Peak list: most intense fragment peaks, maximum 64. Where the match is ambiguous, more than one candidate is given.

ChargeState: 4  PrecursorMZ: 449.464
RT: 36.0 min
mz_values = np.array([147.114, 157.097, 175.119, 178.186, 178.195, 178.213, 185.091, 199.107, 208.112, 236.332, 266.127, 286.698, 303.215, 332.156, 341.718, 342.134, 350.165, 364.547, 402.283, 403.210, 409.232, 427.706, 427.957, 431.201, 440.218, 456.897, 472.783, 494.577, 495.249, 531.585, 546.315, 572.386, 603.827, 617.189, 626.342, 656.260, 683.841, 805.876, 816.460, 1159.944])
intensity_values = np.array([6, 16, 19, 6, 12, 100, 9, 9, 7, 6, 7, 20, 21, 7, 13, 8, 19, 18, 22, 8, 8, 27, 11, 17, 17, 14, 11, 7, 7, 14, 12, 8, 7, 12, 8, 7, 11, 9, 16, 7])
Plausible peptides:
  SPEDC(cam)DFKEDGLVKR [0.99]
Modified residues: carbamidomethylation on C5 | Theoretical neutral mass: 1793.8254 Da | Intensity explained: 46% | Bond coverage: 12 of 14 | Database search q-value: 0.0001 | Residues whose order the peaks leave open: E9-D10, G11-L12
Ions assigned: y1 at 175.119 | y2 at 303.215 | y3 at 402.283 | y5 at 572.386 | y5(2+) at 286.698 | y7 at 816.460 | y8(2+) at 472.783 | y9(2+) at 546.315 | y9(3+) at 364.547 | y10(2+) at 603.827 | y11(2+) at 683.841 | y12(3+) at 494.577 | y13(2+) at 805.876 | y14(4+) at 427.706 | b2 at 185.091 | a2 at 157.097 | internal PEDC(cam)D at 617.189 | y14(4+)+i at 427.957

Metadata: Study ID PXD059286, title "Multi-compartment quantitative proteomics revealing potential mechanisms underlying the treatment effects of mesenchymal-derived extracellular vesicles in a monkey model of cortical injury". The material is from Macaca mulatta. Sample conditions: material: depleted plasma; health: cortical injury of primary motor cortex; time: 14 days after injury (before second infusion). Digestion: trypsin. Fragmentation: HCD; instrument: Orbitrap Fusion Lumos.